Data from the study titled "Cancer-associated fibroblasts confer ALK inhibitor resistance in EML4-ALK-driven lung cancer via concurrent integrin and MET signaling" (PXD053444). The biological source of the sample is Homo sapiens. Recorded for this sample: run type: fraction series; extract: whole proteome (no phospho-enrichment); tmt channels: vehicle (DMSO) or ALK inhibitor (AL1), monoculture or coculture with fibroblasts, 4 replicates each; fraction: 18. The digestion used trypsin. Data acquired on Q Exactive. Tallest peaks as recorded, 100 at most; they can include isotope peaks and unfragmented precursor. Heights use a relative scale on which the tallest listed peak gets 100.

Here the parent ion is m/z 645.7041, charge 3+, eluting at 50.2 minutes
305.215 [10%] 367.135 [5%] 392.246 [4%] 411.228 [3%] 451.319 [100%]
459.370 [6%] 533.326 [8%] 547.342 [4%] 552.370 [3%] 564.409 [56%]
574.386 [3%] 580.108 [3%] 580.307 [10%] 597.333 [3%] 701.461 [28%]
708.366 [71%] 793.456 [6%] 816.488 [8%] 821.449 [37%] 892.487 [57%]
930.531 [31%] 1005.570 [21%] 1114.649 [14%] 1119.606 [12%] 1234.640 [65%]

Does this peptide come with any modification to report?
Yes. Modification(s): a TMTpro tag on the N-terminus and a TMTpro tag on K12.

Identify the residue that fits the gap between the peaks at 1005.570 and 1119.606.
That is a gap of 114.036, so it matches asparagine (N) (residue mass 114.043).

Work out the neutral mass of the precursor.
A neutral mass of 1934.090 Da follows from (m/z − 1.00728) × 3.

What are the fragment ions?
y1 (451.319) | b4 (708.366) | b9 (1234.640) | b6 (892.487) | y2 (564.409) | b5 (821.449) | y5 (930.531) | y3 (701.461) | b7 (1005.570) | y7 (1114.649) | b8 (1119.606) | cleaved tag (305.215) | b3 (580.307) | y4 (816.488) | a5 (793.456) | int(NDH) (367.135) | b1 (392.246)

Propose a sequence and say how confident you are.
[+304.2071]-SGMQIALNDHLK[+304.2071], 99%

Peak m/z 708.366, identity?
The ion at m/z 708.366 is b4, corresponding to the first 4 residues (SGMQ), charge 1+.

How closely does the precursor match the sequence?
From the calculated m/z, 645.7041, an error of 0.0 ppm follows.